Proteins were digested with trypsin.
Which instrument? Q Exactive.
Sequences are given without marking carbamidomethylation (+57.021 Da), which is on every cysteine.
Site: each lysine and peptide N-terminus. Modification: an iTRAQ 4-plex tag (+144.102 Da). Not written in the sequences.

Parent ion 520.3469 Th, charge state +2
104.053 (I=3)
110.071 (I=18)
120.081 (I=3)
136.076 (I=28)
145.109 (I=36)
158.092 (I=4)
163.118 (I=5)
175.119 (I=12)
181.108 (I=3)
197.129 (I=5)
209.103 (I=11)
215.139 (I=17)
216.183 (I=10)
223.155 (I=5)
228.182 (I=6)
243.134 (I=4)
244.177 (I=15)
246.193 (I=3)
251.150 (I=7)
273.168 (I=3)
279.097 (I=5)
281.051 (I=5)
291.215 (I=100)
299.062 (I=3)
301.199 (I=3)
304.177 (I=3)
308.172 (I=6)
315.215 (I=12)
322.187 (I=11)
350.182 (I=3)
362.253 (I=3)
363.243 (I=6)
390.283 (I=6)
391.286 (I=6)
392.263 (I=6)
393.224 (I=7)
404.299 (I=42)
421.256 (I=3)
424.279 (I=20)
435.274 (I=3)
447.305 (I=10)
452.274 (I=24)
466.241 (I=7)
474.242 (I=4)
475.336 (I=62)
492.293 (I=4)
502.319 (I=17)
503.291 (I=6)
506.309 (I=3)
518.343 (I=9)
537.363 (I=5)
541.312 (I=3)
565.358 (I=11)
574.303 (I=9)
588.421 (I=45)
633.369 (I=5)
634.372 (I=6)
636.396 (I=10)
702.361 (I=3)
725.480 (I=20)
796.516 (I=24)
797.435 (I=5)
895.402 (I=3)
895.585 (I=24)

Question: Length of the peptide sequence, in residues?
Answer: Residue count: 7.

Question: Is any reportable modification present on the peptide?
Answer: No, none to report.

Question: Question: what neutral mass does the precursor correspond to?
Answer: The value is 1038.679 Da, the product of (m/z − 1.00728) and 2.

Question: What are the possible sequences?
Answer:
1. VAHLALK (99%)

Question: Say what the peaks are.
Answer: 110.071 imm(H), 145.109 intact tag, 181.108 int(AH-CO), 209.103 int(AH), 216.183 a1, 223.155 int(HL-CO), 244.177 b1, 251.150 int(HL), 291.215 y1, 315.215 b2, 322.187 int(AHL), 363.243 y5^2, 393.224 int(AHLA), 404.299 y2, 424.279 a3, 435.274 int(HLAL), 452.274 b3, 475.336 y3, 537.363 a4, 565.358 b4, 588.421 y4, 636.396 b5, 725.480 y5, 796.516 y6